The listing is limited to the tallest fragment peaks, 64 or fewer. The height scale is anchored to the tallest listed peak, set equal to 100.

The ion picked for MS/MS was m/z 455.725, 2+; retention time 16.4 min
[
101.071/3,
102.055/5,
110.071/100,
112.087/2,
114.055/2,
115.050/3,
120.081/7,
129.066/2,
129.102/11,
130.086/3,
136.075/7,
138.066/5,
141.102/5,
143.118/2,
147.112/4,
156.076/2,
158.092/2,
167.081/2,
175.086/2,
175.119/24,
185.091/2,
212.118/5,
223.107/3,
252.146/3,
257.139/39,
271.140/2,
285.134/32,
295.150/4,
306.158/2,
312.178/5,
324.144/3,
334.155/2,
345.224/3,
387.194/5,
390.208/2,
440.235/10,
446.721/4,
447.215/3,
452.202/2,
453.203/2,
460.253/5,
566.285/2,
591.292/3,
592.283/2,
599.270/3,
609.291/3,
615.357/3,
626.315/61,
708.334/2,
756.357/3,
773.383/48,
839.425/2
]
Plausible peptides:
1. HFWQHR: 0.99
Elemental formula: C43H55N15O8
Calculated monoisotopic mass: 909.4358 Da
Backbone bonds with an ion: 5 of 5
Source protein: Splicing factor 3B subunit 1 (SF3B1, O75533)
Location: 817-822
Neutral mass: 909.435 Da
Assignments: 101.071 imm Q, 110.071 imm H, 112.087 imm R-NH3, 120.081 imm F, 158.092 y1-NH3, 175.119 y1, 257.139 a2, 285.134 b2, 295.150 y2-NH3, 306.158 internal-FW-CO, 312.178 y2, 334.155 internal-FW, 387.194 y5++, 440.235 y3, 446.721 prec-H2O++, 447.215 prec-NH3++, 452.202 internal-WQH, 453.203 b3-H2O, 599.270 b4, 609.291 y4-NH3, 626.315 y4, 756.357 y5-NH3, 773.383 y5

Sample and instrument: Source species: Homo sapiens. Experimental condition: extract: K-GG peptide immunoprecipitation; dose: 15 mg protein input. Protein digestion was performed with trypsin. Method used for fragmentation: HCD.